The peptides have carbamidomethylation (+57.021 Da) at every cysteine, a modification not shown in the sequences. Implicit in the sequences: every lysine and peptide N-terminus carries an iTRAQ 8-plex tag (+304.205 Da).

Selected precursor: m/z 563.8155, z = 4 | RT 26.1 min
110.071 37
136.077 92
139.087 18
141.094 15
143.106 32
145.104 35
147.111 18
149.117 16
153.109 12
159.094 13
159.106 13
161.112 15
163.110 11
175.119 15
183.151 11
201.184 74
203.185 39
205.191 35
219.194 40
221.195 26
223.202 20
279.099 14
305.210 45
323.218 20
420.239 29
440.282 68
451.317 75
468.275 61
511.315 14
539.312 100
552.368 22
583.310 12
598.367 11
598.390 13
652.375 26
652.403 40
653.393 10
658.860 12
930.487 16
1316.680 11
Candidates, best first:
- VTFGLNRNM(ox)TAEFK, 90%
Elemental formula: C86[13C]14H162N26[15N]2O28S | Theoretical neutral mass: 2251.2244 Da | From protein: Ribosomal RNA processing 1B (RRP1B, A0ABI7XPD9) | Protein positions: 678-691 | Neutral mass: 2251.233 Da | Residues whose order the peaks leave open: V1-T2, G4-N6, R7-E12
Peak identities:
110.071 37 n/a
136.077 92 n/a
139.087 18 n/a
141.094 15 n/a
143.106 32 n/a
145.104 35 n/a
147.111 18 n/a
149.117 16 n/a
153.109 12 n/a
159.094 13 n/a
159.106 13 n/a
161.112 15 n/a
163.110 11 n/a
175.119 15 n/a
183.151 11 n/a
201.184 74 n/a
203.185 39 n/a
205.191 35 n/a
219.194 40 n/a
221.195 26 n/a
223.202 20 n/a
279.099 14 n/a
305.210 45 n/a
323.218 20 n/a
420.239 29 n/a
440.282 68 n/a
451.317 75 y1
468.275 61 n/a
511.315 14 n/a
539.312 100 n/a
552.368 22 n/a
583.310 12 y12³⁺
598.367 11 n/a
598.390 13 y2
652.375 26 n/a
652.403 40 b3
653.393 10 n/a
658.860 12 y8²⁺
930.487 16 n/a
1316.680 11 y8

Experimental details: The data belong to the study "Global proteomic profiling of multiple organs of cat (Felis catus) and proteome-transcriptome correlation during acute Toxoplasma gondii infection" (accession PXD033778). Sample organism: Felis catus. Conditions of this sample: time: 7 days post-infection. Proteolysis was carried out with trypsin. The measurements were made on TripleTOF 5600.